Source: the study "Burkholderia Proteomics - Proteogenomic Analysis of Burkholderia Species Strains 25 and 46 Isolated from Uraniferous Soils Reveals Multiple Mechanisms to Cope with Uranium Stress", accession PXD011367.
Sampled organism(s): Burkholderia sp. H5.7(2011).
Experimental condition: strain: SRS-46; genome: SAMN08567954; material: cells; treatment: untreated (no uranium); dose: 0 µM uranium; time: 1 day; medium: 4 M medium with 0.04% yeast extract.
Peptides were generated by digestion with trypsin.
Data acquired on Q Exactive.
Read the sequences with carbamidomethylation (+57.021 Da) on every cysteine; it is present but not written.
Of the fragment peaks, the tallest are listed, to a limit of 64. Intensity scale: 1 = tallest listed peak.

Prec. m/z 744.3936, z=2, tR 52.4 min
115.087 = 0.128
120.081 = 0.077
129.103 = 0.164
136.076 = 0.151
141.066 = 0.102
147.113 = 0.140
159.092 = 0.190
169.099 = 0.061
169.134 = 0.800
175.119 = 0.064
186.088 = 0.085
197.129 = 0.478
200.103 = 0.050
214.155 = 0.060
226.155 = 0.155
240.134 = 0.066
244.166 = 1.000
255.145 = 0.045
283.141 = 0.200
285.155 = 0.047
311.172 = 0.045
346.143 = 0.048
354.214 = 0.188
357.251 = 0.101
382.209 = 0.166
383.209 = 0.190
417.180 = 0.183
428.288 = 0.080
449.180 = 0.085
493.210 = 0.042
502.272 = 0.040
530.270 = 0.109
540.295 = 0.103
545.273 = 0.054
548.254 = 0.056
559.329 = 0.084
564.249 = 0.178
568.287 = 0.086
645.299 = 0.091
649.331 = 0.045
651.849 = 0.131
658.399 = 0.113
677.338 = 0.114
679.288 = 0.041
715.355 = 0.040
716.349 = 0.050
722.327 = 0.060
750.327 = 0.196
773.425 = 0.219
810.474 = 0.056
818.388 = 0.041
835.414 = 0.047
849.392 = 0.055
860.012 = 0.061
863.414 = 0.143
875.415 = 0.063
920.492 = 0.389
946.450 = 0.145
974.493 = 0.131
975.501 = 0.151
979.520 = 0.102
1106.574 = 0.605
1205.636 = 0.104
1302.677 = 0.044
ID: GGAPVWFDVMAIPK (almost certain, 99%)
PTMs: none; Formula: C71H106N16O17S; Calculated mass: 1486.7643 Da; Mass error: +5.6 ppm; Observed mass: 1486.773 Da
Identified fragments: y(1) 147.113, y(2) 244.166, y(3) 357.251, y(4) 428.288, y(5) 559.329, y(6) 658.399, y(7) 773.425, y(8) 920.492, y(9) 1106.574, y(10) 1205.636, y(11)^2 651.849, b(3) 186.088, b(4) 283.141, b(5) 382.209, b(6) 568.287, b(7) 715.355, y(1)-H2O 129.103, y(2)-H2O 226.155, y(9)-NH3^2 545.273, a(4) 255.145, a(5) 354.214, a(6) 540.295, internal-AP 169.099, internal-PV-CO 169.134, internal-PV 197.129, internal-DVM 346.143, internal-PVW 383.209, internal-DVMA 417.180, internal-WFD 449.180, internal-FDVM 493.210, internal-VWFD 548.254, immonium F 120.081, immonium W 159.092